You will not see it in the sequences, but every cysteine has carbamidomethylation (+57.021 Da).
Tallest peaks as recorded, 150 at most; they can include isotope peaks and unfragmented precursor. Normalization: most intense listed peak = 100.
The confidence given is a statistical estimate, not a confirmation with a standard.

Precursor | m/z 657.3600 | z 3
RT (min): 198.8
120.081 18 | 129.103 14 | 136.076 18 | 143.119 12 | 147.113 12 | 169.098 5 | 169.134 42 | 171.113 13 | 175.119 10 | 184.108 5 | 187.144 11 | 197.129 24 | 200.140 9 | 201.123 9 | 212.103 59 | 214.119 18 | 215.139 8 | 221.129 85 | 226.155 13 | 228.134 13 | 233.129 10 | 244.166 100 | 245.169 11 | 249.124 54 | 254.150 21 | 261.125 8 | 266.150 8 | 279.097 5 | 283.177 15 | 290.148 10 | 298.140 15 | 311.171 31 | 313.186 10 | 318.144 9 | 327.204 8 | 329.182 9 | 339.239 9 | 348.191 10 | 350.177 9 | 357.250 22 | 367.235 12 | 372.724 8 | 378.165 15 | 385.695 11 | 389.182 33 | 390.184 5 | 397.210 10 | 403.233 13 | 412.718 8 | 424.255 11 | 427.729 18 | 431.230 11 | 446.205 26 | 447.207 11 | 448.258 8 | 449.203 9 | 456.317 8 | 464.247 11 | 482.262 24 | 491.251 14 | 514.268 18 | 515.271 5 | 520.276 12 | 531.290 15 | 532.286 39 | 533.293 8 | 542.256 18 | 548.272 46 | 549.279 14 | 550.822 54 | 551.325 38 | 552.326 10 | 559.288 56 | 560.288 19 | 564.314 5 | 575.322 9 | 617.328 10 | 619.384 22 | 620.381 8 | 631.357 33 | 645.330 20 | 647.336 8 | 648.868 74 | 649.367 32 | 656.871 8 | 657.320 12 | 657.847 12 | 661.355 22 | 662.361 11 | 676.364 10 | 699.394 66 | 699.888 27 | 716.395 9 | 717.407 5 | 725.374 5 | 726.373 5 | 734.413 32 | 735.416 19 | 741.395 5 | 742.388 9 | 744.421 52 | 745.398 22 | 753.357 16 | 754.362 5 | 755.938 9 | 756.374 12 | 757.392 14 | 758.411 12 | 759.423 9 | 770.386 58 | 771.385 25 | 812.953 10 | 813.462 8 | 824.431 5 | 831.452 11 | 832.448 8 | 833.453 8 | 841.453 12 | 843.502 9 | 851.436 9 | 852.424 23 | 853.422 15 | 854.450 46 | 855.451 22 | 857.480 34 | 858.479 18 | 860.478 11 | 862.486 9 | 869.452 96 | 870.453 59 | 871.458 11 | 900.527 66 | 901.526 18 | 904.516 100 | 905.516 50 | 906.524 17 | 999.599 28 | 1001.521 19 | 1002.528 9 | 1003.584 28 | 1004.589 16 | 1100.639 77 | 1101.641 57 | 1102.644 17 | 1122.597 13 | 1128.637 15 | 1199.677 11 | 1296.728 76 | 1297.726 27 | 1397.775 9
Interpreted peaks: y1 = 147.113, y2 = 244.166, y3 = 357.250, y4 = 456.317, y5 = 619.384, y6 = 734.413, y7(2+) = 424.255, y8 = 904.516, y9 = 1003.584, y10 = 1100.639, y10(2+) = 550.822, b2 = 171.113, b4 = 431.230, b5 = 559.288, b7 = 770.386, b8 = 869.452, b11 = 1122.597, y1-18 = 129.103, y2-18 = 226.155, y3-18 = 339.239, y6-18 = 716.395, y12-17 = 1296.728, y12-17(2+) = 648.868, b7-17 = 753.357, b8-18 = 851.436, b8-17 = 852.424, a2 = 143.119, a4 = 403.233, a5 = 531.290, a7 = 742.388, a8 = 841.453, internal PVG = 254.150, internal PNV = 311.171, internal GPY = 318.144, internal PVGI = 367.235, internal DYV = 378.165, internal PYQ = 389.182, internal GPYQ = 446.205, internal GIDY = 449.203, internal PVGID = 482.262, internal IDYV = 491.251, internal PNVPVG = 564.314, internal PVGIDY = 645.330, immonium Y = 136.076, y2 M+1 = 245.169, internal PYQ M+1 = 390.184, internal GPYQ M+1 = 447.207, y10(2+) M+1 = 551.325, b5 M+1 = 560.288, y12-17(2+) M+1 = 649.367, y6 M+1 = 735.416, b7-17 M+1 = 754.362, b7 M+1 = 771.385, b8-17 M+1 = 853.422, b8 M+1 = 870.453, b8 M+2 = 871.458, y8 M+1 = 905.516, y8 M+2 = 906.524, y9 M+1 = 1004.589, y10 M+1 = 1101.641, y10 M+2 = 1102.644, y12-17 M+1 = 1297.726
ID: IGPYQPNVPVGIDYVIPK isolated at M+1
ID confidence: probable, 90%
Mods: none; Molecular formula: C94H145N21O25; Calculated monoisotopic mass: 1968.0720 Da; Intensity explained: 53%; Precursor neutral mass: 1969.058 Da (M+1 peak)

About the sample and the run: Sample species: Homo sapiens. Sample details: run type: fraction series; strain: HEK293; material: cells; dose: 250 µg peptide; fraction: 03. The enzyme used for digestion was trypsin. MS/MS fragmentation: HCD.